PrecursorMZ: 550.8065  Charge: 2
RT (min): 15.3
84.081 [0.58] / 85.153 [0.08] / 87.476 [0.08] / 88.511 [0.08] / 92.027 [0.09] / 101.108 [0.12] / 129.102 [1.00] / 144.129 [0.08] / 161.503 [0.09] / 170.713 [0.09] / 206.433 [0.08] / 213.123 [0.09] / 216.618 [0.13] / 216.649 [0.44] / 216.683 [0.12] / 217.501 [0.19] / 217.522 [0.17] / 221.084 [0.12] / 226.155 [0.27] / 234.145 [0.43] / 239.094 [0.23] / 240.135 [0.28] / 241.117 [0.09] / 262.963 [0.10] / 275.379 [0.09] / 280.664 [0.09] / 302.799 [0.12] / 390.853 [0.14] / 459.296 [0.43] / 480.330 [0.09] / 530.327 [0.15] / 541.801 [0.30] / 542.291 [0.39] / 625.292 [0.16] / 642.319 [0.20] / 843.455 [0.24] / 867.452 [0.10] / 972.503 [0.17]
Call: KEANQAPKSK [99%]
Chemical formula: C46H81N15O16
Monoisotopic mass: 1099.5986 Da
Precursor mass error: -0.1 ppm
Bonds covered: 5 of 9
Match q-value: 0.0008
Protein: Leucine-rich repeat-containing protein 59 (Lrrc59, Q922Q8)
Position in protein: 219-228
Organism: Mus musculus
Precursor neutral mass: 1099.598 Da
Fragment matches: 84.081 Imm-K-NH3; 101.108 a(1); 129.102 y(1)-H2O; 234.145 y(2); 240.135 b(2)-H2O; 241.117 b(2)-NH3; 459.296 y(4); 530.327 y(5); 541.801 prec-H2O 2+; 542.291 prec-NH3 2+; 625.292 b(6)-NH3; 642.319 b(6); 843.455 y(8); 867.452 b(8); 972.503 y(9)

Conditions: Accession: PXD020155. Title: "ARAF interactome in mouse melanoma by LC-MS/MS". Origin (species): Mus musculus. The sample: strain: NRAS-mutated mouse melanoma cells; material: cultured melanoma cells; medium: HAM F-12 with 10% fetal bovine serum; extract: anti-ARAF immunoprecipitation, on-bead tryptic digest. The proteins had been digested by trypsin. Fragmentation: HCD; instrument: Q Exactive HF-X.